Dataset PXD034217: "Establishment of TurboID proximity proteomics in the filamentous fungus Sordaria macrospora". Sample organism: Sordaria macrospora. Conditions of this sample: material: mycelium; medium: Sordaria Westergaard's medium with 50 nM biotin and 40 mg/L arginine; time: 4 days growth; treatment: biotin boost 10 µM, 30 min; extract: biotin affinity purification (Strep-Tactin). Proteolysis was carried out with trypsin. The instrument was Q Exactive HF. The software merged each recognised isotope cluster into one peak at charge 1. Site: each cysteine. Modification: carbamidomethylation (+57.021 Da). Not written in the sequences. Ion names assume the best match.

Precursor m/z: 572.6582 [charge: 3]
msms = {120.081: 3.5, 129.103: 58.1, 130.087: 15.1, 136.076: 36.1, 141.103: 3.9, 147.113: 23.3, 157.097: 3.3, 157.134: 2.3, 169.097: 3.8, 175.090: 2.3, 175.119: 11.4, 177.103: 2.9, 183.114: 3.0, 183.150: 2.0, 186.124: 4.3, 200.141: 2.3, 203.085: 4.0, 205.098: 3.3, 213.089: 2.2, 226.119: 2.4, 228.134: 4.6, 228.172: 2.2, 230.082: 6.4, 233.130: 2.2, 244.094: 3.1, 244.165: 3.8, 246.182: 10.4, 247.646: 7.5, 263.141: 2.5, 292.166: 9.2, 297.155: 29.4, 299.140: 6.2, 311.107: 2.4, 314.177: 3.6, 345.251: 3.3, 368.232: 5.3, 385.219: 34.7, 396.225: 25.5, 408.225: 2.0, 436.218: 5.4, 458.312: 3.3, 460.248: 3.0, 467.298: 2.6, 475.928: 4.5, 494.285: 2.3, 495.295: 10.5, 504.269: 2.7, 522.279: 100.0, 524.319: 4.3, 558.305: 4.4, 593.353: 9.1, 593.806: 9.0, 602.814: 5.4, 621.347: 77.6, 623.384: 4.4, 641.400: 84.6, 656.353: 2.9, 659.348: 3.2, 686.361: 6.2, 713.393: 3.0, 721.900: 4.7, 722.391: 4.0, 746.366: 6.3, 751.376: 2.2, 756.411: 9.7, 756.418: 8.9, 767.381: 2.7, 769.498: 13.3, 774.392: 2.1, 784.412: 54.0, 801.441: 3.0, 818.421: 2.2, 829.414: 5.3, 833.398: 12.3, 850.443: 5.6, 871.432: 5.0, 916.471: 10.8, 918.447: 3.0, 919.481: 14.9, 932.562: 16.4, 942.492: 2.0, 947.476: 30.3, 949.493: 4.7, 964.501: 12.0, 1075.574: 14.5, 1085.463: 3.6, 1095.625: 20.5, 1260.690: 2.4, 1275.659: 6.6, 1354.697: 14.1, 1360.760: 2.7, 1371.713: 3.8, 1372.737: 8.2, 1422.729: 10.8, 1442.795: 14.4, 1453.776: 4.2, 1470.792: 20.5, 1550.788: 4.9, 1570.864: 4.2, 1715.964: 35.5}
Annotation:
147.113 y1 +K
246.182 y2 +V
345.251 y3 +V
641.400 y6 +PAQ
769.498 y7 +K
932.562 y8 +Y
1095.625 y9 +Y
385.219 b3 +RLD
522.279 b4 +H
621.347 b5 +V
784.412 b6 +Y
947.476 b7 +Y
1075.574 b8 +K
1371.713 b11 +PAQ
686.361 b11^2
1470.792 b12 +V
129.103 y1-H2O
130.087 y1-NH3
228.172 y2-H2O
504.269 b4-H2O
767.381 b6-NH3
1354.697 b11-NH3
1453.776 b12-NH3
494.285 a4
593.353 a5
756.418 a6
919.481 a7
1442.795 a12
1715.964 precursor
141.103 PA-CO internal
169.097 PA internal
200.141 QV-CO internal
228.134 QV internal
263.141 VY internal
292.166 YK internal
297.155 PAQ internal
396.225 PAQV internal
495.295 PAQVV internal
136.076 Y immonium
ID: RLDHVYYKPAQVVK
Certainty: secure
Modified residues: none
Theoretical neutral mass: 1714.9519 Da
Precursor mass error: +0.5 ppm
Protein: Eukaryotic translation initiation factor 3 subunit C (NIP1, A0A8S8ZJD4)
Protein positions: 450-463
Taxon: Sordaria macrospora
Observed mass: 1714.953 Da